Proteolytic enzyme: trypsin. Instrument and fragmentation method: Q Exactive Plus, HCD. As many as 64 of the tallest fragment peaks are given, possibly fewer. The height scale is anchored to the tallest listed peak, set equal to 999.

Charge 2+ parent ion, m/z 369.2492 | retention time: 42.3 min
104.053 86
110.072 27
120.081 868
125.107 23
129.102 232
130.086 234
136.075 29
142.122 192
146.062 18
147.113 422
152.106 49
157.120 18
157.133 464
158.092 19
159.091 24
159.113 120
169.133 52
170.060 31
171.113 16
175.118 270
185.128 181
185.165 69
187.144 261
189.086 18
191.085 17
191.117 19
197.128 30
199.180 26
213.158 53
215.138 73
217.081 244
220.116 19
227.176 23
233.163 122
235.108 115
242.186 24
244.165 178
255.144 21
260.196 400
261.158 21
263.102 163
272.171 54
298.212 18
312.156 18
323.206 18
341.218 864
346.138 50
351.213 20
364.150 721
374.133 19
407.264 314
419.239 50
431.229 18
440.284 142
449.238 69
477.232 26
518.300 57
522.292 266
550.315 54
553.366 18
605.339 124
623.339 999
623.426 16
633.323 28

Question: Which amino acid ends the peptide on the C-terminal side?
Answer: Residue: lysine (K).

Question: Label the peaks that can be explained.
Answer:
mz,ion
129.102,y1-H2O
130.086,y1-NH3
147.113,y1
157.133,a2
185.128,b2
244.165,y2
298.212,b3
323.206,y3-H2O
341.218,y3
407.264,LVPP internal
440.284,y4
553.366,y5

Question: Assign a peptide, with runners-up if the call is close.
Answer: ALLVPPK [0.98]

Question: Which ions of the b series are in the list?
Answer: b2 and b3.

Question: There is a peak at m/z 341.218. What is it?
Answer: The ion at m/z 341.218 is y3, corresponding to the last 3 residues (PPK), charge 1+.

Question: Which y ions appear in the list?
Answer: y1, y2, y3, y4 and y5.